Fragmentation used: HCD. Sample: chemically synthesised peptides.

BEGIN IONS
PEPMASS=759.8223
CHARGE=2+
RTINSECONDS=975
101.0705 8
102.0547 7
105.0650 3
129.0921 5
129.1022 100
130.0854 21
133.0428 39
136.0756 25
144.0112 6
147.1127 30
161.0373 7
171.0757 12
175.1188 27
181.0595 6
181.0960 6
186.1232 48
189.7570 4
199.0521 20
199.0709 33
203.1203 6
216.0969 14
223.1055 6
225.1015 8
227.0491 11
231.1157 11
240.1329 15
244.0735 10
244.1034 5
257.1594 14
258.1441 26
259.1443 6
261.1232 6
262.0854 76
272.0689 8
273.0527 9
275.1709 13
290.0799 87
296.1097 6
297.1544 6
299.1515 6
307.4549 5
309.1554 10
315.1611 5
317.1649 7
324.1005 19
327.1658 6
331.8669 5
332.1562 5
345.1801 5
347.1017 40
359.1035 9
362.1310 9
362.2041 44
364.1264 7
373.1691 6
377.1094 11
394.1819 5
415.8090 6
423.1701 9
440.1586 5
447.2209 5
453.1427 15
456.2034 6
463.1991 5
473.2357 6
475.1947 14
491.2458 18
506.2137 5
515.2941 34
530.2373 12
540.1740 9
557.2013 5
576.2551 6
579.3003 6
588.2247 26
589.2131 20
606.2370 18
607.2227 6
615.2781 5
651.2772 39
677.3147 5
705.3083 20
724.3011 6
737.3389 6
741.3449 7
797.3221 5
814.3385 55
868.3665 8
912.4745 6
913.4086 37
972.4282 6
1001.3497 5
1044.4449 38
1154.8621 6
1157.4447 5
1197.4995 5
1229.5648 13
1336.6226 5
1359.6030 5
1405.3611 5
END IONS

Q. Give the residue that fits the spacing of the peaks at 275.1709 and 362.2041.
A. That is a gap of 87.0332, so it matches serine (S) (residue mass 87.0320).

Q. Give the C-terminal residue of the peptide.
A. Lysine, K.

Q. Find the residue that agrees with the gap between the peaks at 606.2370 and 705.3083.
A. Subtraction gives 99.0713, which matches the residue mass of valine (V) (99.0684).

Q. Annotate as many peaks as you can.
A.
immonium Q: 101.0705
immonium E: 102.0547
y1-H2O: 129.1022
y1-NH3: 130.0854
a1: 133.0428
immonium Y: 136.0756
y1: 147.1127
int. GK: 186.1232
int. MV-CO: 203.1203
int. SQ: 216.0969
int. MV: 231.1157
y2-H2O: 257.1594
y2-NH3: 258.1441
a2: 262.0854
b2-H2O: 272.0689
y2: 275.1709
b2: 290.0799
int. GKM: 317.1649
int. YC[+57.0215]: 324.1005
y3-NH3: 345.1801
b3: 347.1017
int. C[+57.0215]ES-H2O: 359.1035
y3: 362.2041
int. C[+57.0215]ES: 377.1094
int. MVY: 394.1819
int. VYC[+57.0215]: 423.1701
int. YC[+57.0215]E: 453.1427
y4-H2O: 473.2357
b4: 475.1947
y4: 491.2458
int. YC[+57.0215]ES: 540.1740
b5-H2O: 588.2247
b5-NH3: 589.2131
b5: 606.2370
y5: 651.2772
a6: 677.3147
b6: 705.3083
y6: 814.3385
b7: 868.3665
y7: 913.4086
y8: 1044.4449
b9: 1157.4447
y10: 1229.5648

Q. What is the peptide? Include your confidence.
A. C[+57.0215]EGKMVYC[+57.0215]ESQK
Match confidence: very high, 99%

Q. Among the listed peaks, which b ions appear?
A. b2, b3, b4, b5, b6, b7 and b9.

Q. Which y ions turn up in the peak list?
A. y1, y2, y3, y4, y5, y6, y7, y8 and y10.

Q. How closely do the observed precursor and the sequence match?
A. A theoretical m/z of 759.8229 puts the error at -0.8 ppm.